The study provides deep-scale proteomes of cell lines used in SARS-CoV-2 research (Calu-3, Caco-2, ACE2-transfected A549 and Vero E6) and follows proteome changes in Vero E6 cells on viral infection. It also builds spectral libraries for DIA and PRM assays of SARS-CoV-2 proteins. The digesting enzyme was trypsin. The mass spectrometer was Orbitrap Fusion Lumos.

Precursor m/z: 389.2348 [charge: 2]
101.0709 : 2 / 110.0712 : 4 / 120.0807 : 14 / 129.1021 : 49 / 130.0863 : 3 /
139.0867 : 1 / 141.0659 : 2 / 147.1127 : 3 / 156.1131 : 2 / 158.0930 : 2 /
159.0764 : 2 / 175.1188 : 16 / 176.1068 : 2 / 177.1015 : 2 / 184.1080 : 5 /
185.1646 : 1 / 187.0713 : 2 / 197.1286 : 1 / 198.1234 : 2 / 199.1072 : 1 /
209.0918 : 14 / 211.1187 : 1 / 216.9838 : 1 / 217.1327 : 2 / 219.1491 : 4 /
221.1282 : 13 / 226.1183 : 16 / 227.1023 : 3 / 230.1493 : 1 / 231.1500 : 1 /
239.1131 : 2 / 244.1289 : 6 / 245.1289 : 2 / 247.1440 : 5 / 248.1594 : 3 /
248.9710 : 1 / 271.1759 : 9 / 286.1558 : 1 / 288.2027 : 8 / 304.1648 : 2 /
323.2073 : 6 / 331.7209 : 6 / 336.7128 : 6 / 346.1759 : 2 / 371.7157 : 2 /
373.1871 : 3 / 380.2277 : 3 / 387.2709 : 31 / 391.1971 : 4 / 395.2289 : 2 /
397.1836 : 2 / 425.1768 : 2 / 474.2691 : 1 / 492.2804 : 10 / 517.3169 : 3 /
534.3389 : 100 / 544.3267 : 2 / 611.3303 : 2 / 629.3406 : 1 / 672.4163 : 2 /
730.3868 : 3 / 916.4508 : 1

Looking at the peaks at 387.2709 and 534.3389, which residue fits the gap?
Observed 147.0680, residue mass 147.0684, matched to phenylalanine (F).

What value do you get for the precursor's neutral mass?
From (m/z − 1.00728) × 2 we get 776.455 Da.

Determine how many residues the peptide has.
7 residues in total.

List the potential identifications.
GVSFVLR
Probability: 90%

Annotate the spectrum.
y1	175.1188
y2	288.2027
y3	387.2709
y4	534.3389
b3	244.1289
b4	391.1971
y1-NH3	158.0930
y2-NH3	271.1759
y4-NH3	517.3169
b2-H2O	139.0867
b3-H2O	226.1183
b4-H2O	373.1871
a2	129.1021
precursor-H2O^2	380.2277
int. FV-CO	219.1491
int. FV	247.1440
F immonium	120.0807

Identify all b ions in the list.
b3 and b4.

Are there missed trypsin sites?
None were missed.